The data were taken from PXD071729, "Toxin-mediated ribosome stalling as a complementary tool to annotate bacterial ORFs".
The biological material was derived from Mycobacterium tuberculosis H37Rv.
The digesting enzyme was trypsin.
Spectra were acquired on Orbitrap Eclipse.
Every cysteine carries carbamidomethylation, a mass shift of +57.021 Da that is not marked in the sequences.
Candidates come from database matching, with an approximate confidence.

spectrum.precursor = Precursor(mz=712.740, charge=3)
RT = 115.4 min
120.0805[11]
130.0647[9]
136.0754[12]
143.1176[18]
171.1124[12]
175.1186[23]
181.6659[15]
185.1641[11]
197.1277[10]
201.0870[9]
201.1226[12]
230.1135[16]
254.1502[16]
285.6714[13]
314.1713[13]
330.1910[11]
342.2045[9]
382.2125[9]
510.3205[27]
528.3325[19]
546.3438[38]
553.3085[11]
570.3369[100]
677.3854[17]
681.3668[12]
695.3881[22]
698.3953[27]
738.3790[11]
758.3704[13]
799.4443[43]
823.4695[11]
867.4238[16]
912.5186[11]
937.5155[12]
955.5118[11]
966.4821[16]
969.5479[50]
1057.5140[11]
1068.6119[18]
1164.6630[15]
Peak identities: 175.1186 y1, 570.3369 y5, 285.6714 y5++, 698.3953 y6, 799.4443 y7, 912.5186 y8, 969.5479 y9, 171.1124 b2, 955.5118 b9, 553.3085 y5-NH3, 681.3668 y6-NH3, 1164.6630 y11-NH3, 254.1502 b3-H2O, 382.2125 b4-H2O, 143.1176 a2, 1068.6119 prec++, 201.0870 int. AE, 230.1135 int. TQ, 314.1713 int. ELA, 342.2045 int. ELV
Possible identities:
#1 GLTQIELAELVGLTQPAINR - 90%
PTMs: none; Chemical formula: C94H162N26O30; Share of listed intensity explained: 59%; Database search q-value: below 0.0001; Protein match: Transcriptional regulatory protein (Rv2017, O53463); Location: 16-35; Taxon: Mycobacterium tuberculosis; Observed mass: 2135.198 Da; Residues whose order the peaks leave open: G1-L2, T3-E9, L10-V11, P16-N19